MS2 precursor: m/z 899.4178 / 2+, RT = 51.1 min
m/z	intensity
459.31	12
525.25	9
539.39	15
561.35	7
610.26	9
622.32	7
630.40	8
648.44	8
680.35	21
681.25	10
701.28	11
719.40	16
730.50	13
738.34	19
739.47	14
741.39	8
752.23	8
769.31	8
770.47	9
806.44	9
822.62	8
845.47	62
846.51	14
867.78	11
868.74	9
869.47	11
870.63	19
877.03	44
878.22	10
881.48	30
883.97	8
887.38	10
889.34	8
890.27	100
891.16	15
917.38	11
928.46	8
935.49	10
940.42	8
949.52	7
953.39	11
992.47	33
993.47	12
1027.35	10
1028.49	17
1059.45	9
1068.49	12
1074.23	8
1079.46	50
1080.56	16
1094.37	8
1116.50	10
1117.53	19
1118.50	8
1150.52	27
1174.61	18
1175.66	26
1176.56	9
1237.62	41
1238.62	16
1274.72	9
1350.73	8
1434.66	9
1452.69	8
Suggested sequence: SSSDALSASFN(deam)GDVLGNR (near certain, 99%)
Modified residues: deamidation on N11
Molecular formula: C73H116N22O31
Monoisotopic mass: 1796.8177 Da
Precursor mass error: +1.9 ppm
Matched intensity: 50%
Backbone bonds with an ion: 9 of 17
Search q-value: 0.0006
Observed mass: 1796.821 Da
Peak identities:
m/z 890.27: prec-H2O²⁺
m/z 845.47: y(8)
m/z 1079.46: y(10)
m/z 1237.62: y(12)
m/z 992.47: y(9)
m/z 1150.52: y(11)
m/z 1238.62: y(12) isotope
m/z 719.40: b(8)
m/z 1080.56: y(10) isotope
m/z 846.51: y(8) isotope
m/z 730.50: y(7)
m/z 1068.49: b(11)
m/z 459.31: y(4)
m/z 993.47: y(9) isotope
m/z 701.28: b(8)-H2O
m/z 953.39: b(10)
m/z 935.49: b(10)-H2O
m/z 806.44: b(9)
m/z 1434.66: b(15)-H2O
m/z 1350.73: y(13)
m/z 1452.69: b(15)
m/z 630.40: b(7)-H2O
m/z 648.44: b(7)
m/z 561.35: b(6)

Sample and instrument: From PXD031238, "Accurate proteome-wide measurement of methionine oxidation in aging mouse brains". Sample origin: Mus musculus. Sample conditions: strain: C57BL/6; material: brain cortex. Protease: trypsin. MS instrument: Orbitrap Fusion Lumos | fragmentation: CID. Fragments were measured at unit resolution, so match them within 0.5 m/z.